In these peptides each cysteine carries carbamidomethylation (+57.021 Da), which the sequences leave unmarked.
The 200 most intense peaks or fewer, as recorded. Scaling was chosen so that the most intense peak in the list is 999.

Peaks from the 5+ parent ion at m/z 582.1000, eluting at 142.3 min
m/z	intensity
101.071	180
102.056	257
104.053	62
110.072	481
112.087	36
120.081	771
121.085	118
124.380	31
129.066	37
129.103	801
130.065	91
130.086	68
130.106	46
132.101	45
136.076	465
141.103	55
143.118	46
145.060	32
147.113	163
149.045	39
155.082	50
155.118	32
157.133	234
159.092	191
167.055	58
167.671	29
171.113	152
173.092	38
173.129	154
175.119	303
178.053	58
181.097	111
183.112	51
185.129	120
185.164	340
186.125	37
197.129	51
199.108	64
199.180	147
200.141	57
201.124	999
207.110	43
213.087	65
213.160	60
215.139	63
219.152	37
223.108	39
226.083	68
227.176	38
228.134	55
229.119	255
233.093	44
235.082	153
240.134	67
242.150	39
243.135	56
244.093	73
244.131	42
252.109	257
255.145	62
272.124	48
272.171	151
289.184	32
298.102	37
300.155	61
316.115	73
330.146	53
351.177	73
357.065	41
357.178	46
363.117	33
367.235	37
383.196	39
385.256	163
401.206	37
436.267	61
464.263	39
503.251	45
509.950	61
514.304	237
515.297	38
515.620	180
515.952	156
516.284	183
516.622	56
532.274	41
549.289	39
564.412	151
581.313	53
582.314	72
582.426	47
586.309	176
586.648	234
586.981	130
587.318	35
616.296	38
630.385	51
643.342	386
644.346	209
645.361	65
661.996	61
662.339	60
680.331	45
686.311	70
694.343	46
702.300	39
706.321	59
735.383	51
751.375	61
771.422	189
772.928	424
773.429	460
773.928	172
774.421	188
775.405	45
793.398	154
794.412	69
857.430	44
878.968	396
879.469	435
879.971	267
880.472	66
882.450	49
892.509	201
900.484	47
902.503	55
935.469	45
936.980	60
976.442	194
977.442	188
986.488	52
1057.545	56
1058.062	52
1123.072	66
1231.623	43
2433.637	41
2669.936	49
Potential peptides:
#1 IVNHPTMLQ[+0.9840]DPDVREFLEKEELPR 0.98
Modifications: deamidation on Q9; Molecular formula: C128H204N34O41S; Mass error: -0.3 ppm; Protein match: Sorting nexin-1 (SNX1, Q13596); Protein positions: 249-272; Order not shown by the fragments: I1-V2, N3-H4, P5-T6, L8-D10, P11-D12, V13-L17, E18-K19
Fragment assignments:
120.081,imm F
110.072,imm H
773.429,y12++ iso1
879.469,y14++ iso1
772.928,y12++
878.968,y14++
643.342,y5
185.164,a2
175.119,y1
879.971,y14++ iso2
102.056,imm E
514.304,y4
586.648,y14+++ iso1
644.346,y5 iso1
516.284,y12+++ iso2
515.620,y12+++
586.309,y14+++
773.928,y12++ iso2
385.256,y3
515.952,y12+++ iso1
793.398,b7
272.171,y2
586.981,y14+++ iso2
121.085,imm F iso1
351.177,int(VNH)
1123.072,y18++
880.472,y14++ iso3
255.145,y2-NH3
104.053,imm M
436.267,a4
213.160,b2
516.622,y12+++ iso3
1057.545,y17++
330.146,int(PTM)
900.484,y7
464.263,b4
112.087,imm R-NH3
587.318,y14+++ iso3

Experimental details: organism=Homo sapiens. The sample: material: peripheral blood mononuclear cells; treatment: untreated control; extract: cytoplasmic proteins; method: LC-MS/MS, Q Exactive. Protease for the digest: trypsin. Fragmentation type: HCD.